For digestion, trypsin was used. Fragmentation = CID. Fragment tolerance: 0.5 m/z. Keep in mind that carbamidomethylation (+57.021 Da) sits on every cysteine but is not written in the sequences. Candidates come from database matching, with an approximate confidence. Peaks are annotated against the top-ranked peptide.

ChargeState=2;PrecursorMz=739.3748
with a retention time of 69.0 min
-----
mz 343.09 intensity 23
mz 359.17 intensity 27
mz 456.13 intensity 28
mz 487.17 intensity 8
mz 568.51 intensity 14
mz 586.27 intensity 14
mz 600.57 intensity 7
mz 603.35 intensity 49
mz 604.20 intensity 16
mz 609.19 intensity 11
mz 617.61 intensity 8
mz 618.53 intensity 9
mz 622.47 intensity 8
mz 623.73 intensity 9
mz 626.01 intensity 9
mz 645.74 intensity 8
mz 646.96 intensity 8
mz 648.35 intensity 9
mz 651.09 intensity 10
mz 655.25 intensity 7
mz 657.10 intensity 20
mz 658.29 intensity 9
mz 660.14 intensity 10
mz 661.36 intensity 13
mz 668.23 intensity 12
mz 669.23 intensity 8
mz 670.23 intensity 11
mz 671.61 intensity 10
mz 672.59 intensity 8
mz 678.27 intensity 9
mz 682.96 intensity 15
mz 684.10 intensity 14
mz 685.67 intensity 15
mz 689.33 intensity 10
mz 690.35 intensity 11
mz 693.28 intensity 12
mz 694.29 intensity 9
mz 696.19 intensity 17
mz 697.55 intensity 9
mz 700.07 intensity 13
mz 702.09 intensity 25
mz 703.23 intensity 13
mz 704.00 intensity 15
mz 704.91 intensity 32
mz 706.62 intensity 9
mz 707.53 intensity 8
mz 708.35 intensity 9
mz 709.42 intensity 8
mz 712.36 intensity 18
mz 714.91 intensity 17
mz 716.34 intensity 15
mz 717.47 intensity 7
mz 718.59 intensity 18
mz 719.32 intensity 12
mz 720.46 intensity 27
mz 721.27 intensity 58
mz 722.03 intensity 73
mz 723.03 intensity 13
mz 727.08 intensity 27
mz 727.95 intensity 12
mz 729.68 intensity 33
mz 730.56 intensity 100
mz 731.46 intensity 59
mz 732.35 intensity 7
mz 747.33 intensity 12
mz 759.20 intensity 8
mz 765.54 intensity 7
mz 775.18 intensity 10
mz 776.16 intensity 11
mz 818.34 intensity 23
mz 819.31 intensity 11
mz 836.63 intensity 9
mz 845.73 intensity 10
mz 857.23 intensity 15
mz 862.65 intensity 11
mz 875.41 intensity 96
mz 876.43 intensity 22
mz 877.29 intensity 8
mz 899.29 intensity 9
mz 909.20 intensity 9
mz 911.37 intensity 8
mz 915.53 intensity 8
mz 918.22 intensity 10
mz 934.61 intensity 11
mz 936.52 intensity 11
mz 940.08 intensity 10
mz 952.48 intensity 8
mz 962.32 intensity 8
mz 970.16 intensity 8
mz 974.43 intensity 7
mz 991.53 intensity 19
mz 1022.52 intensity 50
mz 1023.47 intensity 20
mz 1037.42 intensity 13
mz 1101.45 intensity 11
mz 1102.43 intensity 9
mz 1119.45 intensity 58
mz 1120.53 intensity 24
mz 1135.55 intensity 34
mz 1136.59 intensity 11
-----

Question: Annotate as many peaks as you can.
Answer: {"y3": 359.17, "y4": 487.17, "y7": 818.34, "y8": 875.41, "y9": 1022.52, "y10": 1135.55, "b3": 343.09, "b4": 456.13, "b5": 603.35, "b7": 747.33, "b9": 991.53, "b10": 1119.45, "b5-NH3": 586.27, "b9-NH3": 974.43, "b10-H2O": 1101.45, "precursor-H2O++": 730.56, "b5 13C": 604.20, "y7 13C": 819.31, "y8 13C": 876.43, "y9 13C": 1023.47, "b10-H2O 13C": 1102.43, "b10 13C": 1120.53, "y10 13C": 1136.59}

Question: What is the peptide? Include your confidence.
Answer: DNILFGSPFQPSR [high]

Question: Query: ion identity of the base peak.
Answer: m/z 730.56 corresponds to precursor-H2O++, i.e. the whole peptide after loss of water.

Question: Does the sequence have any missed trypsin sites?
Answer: Count: 0.